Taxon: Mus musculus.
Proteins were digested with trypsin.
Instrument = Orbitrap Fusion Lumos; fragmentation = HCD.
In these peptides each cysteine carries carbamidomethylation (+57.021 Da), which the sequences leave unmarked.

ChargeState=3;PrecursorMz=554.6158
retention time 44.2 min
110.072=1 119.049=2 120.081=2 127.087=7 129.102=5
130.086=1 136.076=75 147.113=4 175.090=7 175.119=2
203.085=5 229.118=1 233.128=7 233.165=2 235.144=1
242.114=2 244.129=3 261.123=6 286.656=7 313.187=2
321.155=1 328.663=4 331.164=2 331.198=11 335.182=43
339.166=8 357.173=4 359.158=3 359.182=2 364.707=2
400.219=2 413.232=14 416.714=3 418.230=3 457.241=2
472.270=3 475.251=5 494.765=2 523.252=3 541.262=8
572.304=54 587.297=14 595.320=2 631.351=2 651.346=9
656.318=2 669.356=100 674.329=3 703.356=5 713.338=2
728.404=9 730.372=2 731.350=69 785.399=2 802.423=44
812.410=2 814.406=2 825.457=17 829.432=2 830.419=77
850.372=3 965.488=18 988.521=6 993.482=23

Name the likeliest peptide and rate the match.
{"RAMLDSGVYPPGSPSK": 0.99}

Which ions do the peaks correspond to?
129.102 → y1-H2O
130.086 → y1-NH3
136.076 → imm. Y
147.113 → y1
175.090 → internal-AM-CO
203.085 → internal-AM
229.118 → internal-LD
233.128 → internal-YP-CO
242.114 → internal-PGS
244.129 → internal-SGV
261.123 → internal-YP
286.656 → y6++
313.187 → y3-H2O
328.663 → b6-H2O++
331.198 → y3
335.182 → y7++
339.166 → internal-PPGS
357.173 → b7-H2O++
359.158 → internal-DSGV
359.182 → b3
400.219 → y4-H2O
416.714 → y8++
418.230 → y4
457.241 → y5-H2O
472.270 → b4
475.251 → y5
523.252 → internal-PPGSPS
572.304 → y6
587.297 → b5
651.346 → y7-H2O
656.318 → b6-H2O
669.356 → y7
674.329 → b6
703.356 → a7
713.338 → b7-H2O
731.350 → b7
802.423 → a8
812.410 → b8-H2O
814.406 → y8-H2O
830.419 → b8
965.488 → a9
993.482 → b9

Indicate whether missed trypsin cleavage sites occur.
n = 1; after R1.

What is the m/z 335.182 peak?
Peak at m/z 335.182, assigned y7++: the last 7 residues (PPGSPSK), charge 2+.